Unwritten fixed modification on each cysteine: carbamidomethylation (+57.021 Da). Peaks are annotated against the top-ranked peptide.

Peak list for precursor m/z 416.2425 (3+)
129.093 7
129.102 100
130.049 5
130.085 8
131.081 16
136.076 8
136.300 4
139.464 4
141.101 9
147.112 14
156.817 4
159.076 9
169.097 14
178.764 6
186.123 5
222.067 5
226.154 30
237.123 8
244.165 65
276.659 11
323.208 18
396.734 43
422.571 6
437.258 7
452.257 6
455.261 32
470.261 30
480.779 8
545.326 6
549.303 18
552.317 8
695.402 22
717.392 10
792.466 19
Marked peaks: 147.112 [y1] | 131.081 [y3^2+] | 455.261 [y5] | 552.317 [y6] | 276.659 [y6^2+] | 695.402 [b8] | 792.466 [b9] | 129.102 [y1-H2O] | 130.085 [y1-NH3] | 186.123 [y2-H2O]
Candidates, best first:
1. GGGLSLLPPPPGGK: very likely
Mods: none
Elemental formula: C57H95N15O16
Theoretical neutral mass: 1245.7081 Da
Explained intensity: 41%
Bond coverage: 4 of 13
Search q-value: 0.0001
Source protein: Adaptin ear-binding coat-associated protein 1 (NECAP1, Q8NC96)
Protein's organism: Homo sapiens

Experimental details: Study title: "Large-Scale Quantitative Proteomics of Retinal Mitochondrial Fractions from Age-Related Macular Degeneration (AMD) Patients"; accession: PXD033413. The sample under study is from Homo sapiens. Experimental condition: material: retinal pigment epithelium, organelle-enriched fraction; clinical group: early AMD (Minnesota Grading System stage 2). Enzyme used for proteolysis: trypsin. Measured on Orbitrap Fusion Lumos.